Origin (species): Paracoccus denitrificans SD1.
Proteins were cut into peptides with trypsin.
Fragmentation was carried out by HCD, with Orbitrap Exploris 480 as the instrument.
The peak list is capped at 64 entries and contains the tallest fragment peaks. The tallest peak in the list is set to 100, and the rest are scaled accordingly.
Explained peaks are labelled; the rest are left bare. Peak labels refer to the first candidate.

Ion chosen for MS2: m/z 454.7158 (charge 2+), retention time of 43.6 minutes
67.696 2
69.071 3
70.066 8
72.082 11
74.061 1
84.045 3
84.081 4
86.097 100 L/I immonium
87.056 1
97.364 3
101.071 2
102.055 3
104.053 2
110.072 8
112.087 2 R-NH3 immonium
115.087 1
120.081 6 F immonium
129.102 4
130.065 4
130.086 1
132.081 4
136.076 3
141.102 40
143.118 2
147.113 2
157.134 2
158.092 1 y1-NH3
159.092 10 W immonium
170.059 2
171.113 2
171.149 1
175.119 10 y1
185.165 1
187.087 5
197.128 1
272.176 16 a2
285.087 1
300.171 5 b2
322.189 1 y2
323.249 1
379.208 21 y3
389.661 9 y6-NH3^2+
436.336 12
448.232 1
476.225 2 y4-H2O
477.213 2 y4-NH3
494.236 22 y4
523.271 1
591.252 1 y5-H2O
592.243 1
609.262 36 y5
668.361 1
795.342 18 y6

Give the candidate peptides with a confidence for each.
IWDN[Deamidated]GFR
ID confidence: 99%

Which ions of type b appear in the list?
b2.